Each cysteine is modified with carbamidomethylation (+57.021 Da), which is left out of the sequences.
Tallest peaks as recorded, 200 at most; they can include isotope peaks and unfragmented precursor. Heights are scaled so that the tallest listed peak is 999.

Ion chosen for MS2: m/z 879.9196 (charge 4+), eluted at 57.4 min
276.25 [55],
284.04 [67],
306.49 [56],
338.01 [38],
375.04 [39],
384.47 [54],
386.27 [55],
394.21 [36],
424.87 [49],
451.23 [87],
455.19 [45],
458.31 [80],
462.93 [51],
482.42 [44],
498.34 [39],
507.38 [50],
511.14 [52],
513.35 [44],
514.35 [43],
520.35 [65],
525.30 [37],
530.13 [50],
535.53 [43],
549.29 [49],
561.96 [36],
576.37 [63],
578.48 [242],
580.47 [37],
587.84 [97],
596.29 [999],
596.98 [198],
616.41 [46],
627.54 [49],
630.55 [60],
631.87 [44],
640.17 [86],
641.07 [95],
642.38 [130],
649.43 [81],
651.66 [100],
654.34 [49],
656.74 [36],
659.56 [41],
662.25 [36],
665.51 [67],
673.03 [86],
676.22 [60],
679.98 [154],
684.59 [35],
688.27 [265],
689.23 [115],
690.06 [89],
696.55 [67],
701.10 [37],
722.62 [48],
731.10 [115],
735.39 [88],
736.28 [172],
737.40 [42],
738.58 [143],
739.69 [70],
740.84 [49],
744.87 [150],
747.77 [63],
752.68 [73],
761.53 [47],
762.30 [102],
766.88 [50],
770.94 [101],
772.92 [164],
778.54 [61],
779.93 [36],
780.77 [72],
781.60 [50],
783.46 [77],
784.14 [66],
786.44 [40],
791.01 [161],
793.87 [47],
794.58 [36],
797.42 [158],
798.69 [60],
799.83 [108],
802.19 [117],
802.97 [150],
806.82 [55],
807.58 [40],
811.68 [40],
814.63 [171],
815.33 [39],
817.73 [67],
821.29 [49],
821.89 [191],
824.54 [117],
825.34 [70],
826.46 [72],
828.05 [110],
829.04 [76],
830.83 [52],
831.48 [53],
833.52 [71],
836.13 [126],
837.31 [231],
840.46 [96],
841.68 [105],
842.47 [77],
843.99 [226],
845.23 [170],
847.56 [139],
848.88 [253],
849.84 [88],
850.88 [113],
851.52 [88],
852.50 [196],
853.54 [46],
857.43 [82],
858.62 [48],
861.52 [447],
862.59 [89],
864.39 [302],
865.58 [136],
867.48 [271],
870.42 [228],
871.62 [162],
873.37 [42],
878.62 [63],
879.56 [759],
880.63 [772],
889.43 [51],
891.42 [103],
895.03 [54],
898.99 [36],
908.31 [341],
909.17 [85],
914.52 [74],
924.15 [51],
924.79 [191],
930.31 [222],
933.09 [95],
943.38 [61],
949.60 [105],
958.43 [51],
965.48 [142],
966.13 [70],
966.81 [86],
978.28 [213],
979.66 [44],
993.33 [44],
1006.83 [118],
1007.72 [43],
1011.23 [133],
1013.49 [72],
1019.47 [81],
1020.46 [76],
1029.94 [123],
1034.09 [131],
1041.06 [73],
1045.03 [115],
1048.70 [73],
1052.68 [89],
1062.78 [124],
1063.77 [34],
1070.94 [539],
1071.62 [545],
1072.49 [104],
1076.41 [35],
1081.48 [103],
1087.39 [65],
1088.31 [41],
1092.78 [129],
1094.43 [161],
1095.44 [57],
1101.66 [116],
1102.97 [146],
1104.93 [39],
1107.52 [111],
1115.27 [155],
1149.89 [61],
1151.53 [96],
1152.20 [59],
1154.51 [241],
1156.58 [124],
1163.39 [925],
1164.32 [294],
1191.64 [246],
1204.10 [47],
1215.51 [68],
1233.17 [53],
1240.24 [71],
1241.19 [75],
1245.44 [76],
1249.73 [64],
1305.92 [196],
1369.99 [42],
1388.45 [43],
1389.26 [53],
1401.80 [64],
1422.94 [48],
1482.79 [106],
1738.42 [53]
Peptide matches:
1) ADDKVLPGQQYVYVLHAN[Deamidated]EPSPGEGDSNCVTR	0.55
2) ADDKVLPGQQYVYVLHANEPSPGEGDSNCVTR picked at isotope +1	0.40
Protein's organism: Mus musculus
Ion assignments (first sequence): 276.25 = y2, 649.43 = y5, 736.28 = y6, 851.52 = y7, 908.31 = y8, 1094.43 = y10, 1191.64 = y11, 596.29 = y11++, 640.17 = y12++, 735.39 = y20+++, 1151.53 = y21++, 642.38 = b6, 1052.68 = b10, 949.60 = b17++, 1071.62 = b19++, 1163.39 = b21++, 1081.48 = b30+++, 891.42 = y8-NH3, 1019.47 = y9-H2O, 778.54 = b8-H2O, 1062.78 = b19-H2O++, 737.40 = y6 isotope, 909.17 = y8 isotope, 1095.44 = y10 isotope

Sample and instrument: Species of origin: Mus musculus. The study searched for the phosphatase that dephosphorylates PKA-phosphorylated JMJD1A during beige adipogenesis. FLAG-tagged human JMJD1A or an empty vector was expressed in 3T3-L1 pre-adipocytes, and JMJD1A complexes were tandem affinity purified and analysed by LC-MS/MS to identify interacting proteins. Conditions of this sample: strain: 3T3-L1; material: pre-adipocyte cells; treatment: bait: FLAG-tagged human JMJD1A; extract: tandem affinity purification (anti-FLAG then anti-JMJD1A). Peptides were produced with trypsin as the protease. Measured on LTQ Orbitrap Elite. MS2 resolution: low (0.5 m/z tolerance).